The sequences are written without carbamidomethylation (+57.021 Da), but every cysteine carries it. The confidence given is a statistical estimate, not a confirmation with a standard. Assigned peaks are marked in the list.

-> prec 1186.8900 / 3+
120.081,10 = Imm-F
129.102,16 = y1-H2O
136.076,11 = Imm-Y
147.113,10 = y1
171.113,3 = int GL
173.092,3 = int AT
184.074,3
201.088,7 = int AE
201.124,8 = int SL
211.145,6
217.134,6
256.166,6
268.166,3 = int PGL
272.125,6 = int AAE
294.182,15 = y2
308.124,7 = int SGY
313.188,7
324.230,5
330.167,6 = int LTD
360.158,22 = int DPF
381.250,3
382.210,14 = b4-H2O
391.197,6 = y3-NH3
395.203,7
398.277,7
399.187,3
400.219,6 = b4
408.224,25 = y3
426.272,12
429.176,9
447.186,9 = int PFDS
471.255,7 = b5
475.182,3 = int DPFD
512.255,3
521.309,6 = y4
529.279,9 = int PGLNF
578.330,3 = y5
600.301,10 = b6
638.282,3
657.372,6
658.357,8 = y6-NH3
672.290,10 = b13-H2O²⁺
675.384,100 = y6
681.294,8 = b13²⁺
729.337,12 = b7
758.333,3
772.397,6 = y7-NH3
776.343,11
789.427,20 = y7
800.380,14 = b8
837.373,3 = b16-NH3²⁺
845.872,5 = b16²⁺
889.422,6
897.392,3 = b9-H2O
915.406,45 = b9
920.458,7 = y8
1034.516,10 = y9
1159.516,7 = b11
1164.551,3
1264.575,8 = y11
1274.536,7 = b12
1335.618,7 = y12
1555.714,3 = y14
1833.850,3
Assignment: KAAEAEEADPFDSLTDLISGYATENMNPGLNFK, probability 99%
Precursor mass error: -0.7 ppm
Share of listed intensity explained: 82%
Bond coverage: 22 of 32
Neutral mass: 3557.648 Da

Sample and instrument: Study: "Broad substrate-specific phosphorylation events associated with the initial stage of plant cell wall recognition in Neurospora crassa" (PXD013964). This one is from Neurospora crassa. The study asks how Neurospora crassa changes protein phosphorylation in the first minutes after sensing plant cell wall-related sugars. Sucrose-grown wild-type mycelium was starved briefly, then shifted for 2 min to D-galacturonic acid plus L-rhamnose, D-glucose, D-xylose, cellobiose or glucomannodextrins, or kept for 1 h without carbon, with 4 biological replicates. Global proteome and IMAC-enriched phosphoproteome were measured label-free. Digestion enzyme: trypsin. The mass spectrometer used for acquisition was Q Exactive.